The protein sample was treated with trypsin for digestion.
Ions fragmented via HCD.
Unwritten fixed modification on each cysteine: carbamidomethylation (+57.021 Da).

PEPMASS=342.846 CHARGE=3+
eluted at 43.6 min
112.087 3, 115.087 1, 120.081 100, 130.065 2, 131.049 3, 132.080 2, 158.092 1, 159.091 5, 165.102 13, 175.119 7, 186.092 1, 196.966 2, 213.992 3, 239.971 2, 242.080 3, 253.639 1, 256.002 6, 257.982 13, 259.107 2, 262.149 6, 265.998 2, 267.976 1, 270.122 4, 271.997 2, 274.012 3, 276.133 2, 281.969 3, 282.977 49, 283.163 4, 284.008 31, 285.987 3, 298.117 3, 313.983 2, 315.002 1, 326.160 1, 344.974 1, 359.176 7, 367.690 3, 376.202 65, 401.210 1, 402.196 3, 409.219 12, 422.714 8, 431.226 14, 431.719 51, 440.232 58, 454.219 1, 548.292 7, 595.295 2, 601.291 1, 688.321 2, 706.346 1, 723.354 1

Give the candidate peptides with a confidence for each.
* FQWRFSR, 0.99

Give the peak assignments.
112.087 immonium R-NH3; 120.081 immonium F; 158.092 y1-NH3; 159.091 immonium W; 175.119 y1; 259.107 b2-NH3; 262.149 y2; 276.133 b2; 283.163 y4^2+; 367.690 y5-NH3^2+; 376.202 y5^2+; 409.219 y3; 431.226 y6-H2O^2+; 431.719 y6-NH3^2+; 440.232 y6^2+; 548.292 y4-NH3; 601.291 b4-NH3

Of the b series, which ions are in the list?
b2.

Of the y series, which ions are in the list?
y1, y2, y3, y4, y5 and y6.

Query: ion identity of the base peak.
m/z 120.081 is identified as immonium F, representing the immonium ion of phenylalanine.

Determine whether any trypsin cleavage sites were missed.
1, C-terminal to R4.